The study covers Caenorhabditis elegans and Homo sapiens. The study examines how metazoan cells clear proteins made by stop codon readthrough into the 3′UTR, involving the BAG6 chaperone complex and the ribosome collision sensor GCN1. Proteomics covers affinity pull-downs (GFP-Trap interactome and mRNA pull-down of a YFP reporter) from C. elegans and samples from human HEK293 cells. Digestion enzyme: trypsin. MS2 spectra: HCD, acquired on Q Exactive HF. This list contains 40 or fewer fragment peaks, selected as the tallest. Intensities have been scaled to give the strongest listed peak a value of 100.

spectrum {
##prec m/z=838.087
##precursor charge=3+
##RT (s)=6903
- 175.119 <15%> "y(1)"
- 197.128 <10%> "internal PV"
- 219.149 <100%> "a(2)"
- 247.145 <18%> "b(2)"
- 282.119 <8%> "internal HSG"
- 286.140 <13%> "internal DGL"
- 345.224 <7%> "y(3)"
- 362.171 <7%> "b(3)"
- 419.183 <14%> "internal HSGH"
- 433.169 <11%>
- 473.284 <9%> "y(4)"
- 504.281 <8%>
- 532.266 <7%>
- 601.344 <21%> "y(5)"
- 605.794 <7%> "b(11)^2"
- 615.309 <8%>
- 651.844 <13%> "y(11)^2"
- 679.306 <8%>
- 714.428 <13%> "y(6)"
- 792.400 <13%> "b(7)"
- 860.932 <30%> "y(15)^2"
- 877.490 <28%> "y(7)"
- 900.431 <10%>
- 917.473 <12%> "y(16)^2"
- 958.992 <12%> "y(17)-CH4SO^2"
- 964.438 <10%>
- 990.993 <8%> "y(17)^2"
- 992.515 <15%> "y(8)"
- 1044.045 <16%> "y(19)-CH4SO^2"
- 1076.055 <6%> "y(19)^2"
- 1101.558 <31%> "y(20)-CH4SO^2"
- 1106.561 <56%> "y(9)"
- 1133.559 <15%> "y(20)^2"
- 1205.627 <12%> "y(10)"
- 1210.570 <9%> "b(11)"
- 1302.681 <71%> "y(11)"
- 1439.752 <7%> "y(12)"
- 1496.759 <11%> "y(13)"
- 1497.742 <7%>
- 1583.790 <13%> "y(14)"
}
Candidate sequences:
1. FVDGLM[+15.9949]IHSGHPVNDYIQQAVR, 99%
Modifications: oxidation on M6; Cleavages seen: 18 of 21; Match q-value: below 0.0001; From protein: Small ribosomal subunit protein uS3 (rps-3, P48152); Protein positions: 154-175; Species: Caenorhabditis elegans; Order taken from the database: F1-V2, G4-L5, A20-V21